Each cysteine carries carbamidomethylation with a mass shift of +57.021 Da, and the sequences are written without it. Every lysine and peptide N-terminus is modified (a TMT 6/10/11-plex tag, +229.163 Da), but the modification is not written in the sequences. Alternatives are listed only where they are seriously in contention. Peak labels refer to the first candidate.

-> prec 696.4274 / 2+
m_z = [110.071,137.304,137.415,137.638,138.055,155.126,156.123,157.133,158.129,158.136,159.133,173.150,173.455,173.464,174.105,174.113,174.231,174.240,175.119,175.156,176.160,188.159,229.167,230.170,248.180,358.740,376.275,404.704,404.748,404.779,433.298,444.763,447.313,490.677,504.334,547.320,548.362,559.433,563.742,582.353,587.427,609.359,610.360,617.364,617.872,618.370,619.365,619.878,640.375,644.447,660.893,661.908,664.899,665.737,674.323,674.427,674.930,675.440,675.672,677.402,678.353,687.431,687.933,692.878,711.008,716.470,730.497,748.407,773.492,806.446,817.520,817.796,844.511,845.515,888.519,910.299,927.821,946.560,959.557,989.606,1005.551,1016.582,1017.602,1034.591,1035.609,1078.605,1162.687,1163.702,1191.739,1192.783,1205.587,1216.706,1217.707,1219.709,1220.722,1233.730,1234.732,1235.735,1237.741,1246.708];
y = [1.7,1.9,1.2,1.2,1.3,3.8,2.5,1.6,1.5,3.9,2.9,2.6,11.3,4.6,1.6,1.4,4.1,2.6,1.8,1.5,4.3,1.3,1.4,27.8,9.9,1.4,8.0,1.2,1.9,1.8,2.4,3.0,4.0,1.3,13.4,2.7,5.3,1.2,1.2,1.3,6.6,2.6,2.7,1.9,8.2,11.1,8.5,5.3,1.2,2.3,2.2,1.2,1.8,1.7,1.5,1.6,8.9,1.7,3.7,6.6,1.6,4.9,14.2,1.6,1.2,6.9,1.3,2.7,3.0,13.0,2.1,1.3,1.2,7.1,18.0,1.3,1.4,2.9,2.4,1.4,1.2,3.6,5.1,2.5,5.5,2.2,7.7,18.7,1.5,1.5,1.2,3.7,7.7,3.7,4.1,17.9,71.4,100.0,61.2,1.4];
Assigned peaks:
| m/z | ion |
|---|---|
| 376.275 | y1 |
| 433.298 | y2 |
| 504.334 | y3 |
| 619.365 | y4 |
| 748.407 | y5 |
| 644.447 | b2 |
| 773.492 | b3 |
| 888.519 | b4 |
| 444.763 | b4++ |
| 959.557 | b5 |
| 1016.582 | b6 |
| 687.431 | p-H2O++ |
| 230.170 | tag ion |
Proposed sequence: GKEDAGK
ID confidence: very likely
Not ruled out: -
Formula: C52[13C]12H109N12[15N]3O18; Error: +1.0 ppm; Intensity explained: 16%; Organism: Homo sapiens; Residues whose order the peaks leave open: G1-K2

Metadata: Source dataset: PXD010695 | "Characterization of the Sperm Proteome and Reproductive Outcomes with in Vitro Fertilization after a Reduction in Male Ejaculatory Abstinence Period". In terms of species, the sample is from Homo sapiens. Digested with trypsin. Precursors were fragmented using HCD; instrument: Orbitrap Fusion.